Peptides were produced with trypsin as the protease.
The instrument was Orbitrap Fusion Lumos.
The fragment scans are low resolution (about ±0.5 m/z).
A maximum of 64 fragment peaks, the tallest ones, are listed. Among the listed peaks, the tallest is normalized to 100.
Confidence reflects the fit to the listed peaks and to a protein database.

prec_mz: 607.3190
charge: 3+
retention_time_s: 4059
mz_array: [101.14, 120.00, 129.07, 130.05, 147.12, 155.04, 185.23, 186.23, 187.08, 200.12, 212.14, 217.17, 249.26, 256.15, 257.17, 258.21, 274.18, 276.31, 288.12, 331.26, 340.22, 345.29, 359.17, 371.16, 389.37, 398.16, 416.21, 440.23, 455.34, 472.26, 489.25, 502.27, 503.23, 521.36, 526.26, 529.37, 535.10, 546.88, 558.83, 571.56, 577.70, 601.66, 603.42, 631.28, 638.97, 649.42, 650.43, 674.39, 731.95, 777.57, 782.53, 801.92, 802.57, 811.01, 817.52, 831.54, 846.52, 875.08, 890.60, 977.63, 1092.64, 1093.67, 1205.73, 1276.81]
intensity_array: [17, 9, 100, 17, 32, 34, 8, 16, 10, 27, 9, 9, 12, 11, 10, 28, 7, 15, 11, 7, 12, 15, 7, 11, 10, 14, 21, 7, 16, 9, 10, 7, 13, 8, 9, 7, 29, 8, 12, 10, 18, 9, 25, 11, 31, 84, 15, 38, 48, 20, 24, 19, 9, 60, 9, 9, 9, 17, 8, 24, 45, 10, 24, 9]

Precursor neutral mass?
Result 1818.935 Da; calc: (m/z − 1.00728) × 3.

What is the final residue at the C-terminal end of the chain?
Lysine (K).

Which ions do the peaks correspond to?
147.12: y1 +K | 276.31: y2 +E | 389.37: y3 +L | 649.42: y5 +PY | 777.57: y6 +K | 890.60: y7 +L | 977.63: y8 +S | 1092.64: y9 +D | 546.88: y9^2 | 1205.73: y10 +I | 603.42: y10^2 | 1276.81: y11 +A | 638.97: y11^2 | 674.39: y12^2 +A | 731.95: y13^2 +D | 782.53: y14^2 +T | 811.01: y15^2 +G | 846.52: y16^2 +A | 875.08: y17^2 +G | 129.07: b2 +AG | 200.12: b3 +A | 258.21: y2-H2O | 801.92: y15-H2O^2 | 340.22: b5-H2O | 526.26: b7-H2O | 101.14: a2 | 601.66: parent-H2O^3 | 650.43: y5+i | 1093.67: y9+i

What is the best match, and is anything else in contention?
  AGAGTDAAIDSLKPYLEK [99%]

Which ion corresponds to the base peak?
The peak at m/z 129.07 belongs to b2, i.e. the first 2 residues (AG), charge 1+.